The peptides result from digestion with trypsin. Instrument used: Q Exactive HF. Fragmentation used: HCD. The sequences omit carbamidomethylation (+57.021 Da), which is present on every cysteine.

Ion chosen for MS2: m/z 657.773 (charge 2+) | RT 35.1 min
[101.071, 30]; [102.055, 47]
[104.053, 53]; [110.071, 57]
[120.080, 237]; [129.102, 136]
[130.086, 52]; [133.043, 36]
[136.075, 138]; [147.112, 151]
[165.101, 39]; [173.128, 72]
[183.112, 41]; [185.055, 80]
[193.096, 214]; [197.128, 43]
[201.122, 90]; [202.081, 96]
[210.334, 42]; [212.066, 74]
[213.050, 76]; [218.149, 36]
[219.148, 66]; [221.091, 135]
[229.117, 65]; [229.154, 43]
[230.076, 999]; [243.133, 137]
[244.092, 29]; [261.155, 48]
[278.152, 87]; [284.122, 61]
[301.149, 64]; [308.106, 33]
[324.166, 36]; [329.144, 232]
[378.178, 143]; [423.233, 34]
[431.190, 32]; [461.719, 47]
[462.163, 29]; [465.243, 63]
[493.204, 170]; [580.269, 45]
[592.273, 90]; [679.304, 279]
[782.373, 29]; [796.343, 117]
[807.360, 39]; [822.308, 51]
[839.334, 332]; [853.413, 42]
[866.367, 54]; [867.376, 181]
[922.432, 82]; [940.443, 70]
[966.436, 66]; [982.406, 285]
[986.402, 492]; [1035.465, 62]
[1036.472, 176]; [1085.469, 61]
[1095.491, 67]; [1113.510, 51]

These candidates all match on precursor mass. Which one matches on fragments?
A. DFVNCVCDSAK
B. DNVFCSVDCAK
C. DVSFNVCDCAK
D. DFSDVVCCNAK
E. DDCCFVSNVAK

B fits best. b and y ions matched to peaks: 4 for A, 11 for B, 4 for C, 2 for D and 2 for E.

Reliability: high
Assignments: 230.08: b2; 986.40: y8; 839.33: y7; 679.30: y6; 120.08: imm F; 329.14: b3; 493.20: y4; 147.11: y1; 378.18: y3; 129.10: y1-H2O; 202.08: a2; 592.27: y5; 201.12: y2-NH3; 213.05: b2-NH3; 212.07: b2-H2O; 301.15: a3; 1085.47: y9; 130.09: y1-NH3; 822.31: y7-NH3; 218.15: y2; 133.04: imm C(cam); 308.11: internal FC; 462.16: internal CSVD